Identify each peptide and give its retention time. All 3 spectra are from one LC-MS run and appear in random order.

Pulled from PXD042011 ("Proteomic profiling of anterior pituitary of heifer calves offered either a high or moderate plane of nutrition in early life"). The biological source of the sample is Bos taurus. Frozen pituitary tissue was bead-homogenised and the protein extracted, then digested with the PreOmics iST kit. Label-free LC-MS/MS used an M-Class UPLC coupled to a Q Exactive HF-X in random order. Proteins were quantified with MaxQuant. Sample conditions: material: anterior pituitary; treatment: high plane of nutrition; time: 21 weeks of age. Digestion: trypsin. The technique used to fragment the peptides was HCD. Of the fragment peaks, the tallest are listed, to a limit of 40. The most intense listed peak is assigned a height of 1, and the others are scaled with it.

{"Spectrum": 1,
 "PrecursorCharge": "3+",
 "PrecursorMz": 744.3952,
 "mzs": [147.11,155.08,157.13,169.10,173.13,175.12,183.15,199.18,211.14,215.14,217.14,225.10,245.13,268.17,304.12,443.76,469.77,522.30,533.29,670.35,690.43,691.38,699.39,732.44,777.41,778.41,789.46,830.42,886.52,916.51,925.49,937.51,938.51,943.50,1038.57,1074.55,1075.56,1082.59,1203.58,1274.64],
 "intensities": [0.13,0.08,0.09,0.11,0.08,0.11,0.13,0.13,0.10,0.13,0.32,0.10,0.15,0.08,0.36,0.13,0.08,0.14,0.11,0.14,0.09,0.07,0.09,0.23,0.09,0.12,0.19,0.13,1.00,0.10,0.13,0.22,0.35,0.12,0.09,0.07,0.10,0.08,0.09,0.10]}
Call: MLAYTHLLMEAAPGPLALYR 99%
Peak assignments: 175.12 (y1+); 522.30 (y4+); 732.44 (y6+); 789.46 (y7+); 886.52 (y8+); 443.76 (y8++); 245.13 (b2+); 830.42 (b7+); 943.50 (b8+); 1074.55 (b9+); 1203.58 (b10+); 1274.64 (b11+); 925.49 (b8-H2O+); 938.51 (b18-H2O++); 217.14 (a2+); 155.08 (internal PG); 169.10 (internal AP); 183.15 (internal PL-CO); 211.14 (internal PL); 268.17 (internal GPL)
RT: 96.4 min

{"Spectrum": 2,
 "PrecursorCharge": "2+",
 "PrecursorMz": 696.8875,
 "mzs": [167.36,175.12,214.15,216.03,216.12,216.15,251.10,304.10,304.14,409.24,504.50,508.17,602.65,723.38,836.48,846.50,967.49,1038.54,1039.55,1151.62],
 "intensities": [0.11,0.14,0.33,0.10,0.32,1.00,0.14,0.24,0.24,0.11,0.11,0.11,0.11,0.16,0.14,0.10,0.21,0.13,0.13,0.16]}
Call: QLLAMLANYVTR 99%
Peak assignments: 175.12 (y1+); 723.38 (y6+); 967.49 (y8+); 1038.54 (y9+); 1151.62 (y10+); 409.24 (b4-NH3+); 214.15 (a2+)
RT: 92.0 min

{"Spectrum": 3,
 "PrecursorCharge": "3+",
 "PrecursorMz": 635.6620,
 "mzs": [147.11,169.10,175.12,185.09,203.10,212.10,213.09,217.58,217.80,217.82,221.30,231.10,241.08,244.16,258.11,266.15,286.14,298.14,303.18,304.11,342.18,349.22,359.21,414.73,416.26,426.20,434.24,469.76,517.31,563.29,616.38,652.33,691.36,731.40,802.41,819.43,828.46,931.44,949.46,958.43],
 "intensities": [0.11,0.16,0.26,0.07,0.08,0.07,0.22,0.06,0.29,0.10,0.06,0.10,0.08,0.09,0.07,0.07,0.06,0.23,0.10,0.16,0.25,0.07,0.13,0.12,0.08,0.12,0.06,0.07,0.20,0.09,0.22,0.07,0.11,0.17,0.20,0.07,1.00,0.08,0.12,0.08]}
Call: EEKPPAPAEQPDVTLQR 99%
Peak assignments: 175.12 (y1+); 303.18 (y2+); 416.26 (y3+); 517.31 (y4+); 616.38 (y5+); 731.40 (y6+); 828.46 (y7+); 414.73 (y7++); 652.33 (b6+); 949.46 (b9+); 469.76 (y8-H2O++); 241.08 (b2-H2O+); 185.09 (b3-H2O++); 563.29 (b5-H2O+); 802.41 (b8-H2O+); 931.44 (b9-H2O+); 231.10 (a2+); 169.10 (internal PA); 213.09 (internal PD); 258.11 (internal EQ); 266.15 (internal PPA); 298.14 (internal PAE); 434.24 (internal PPAPA)
RT: 30.6 min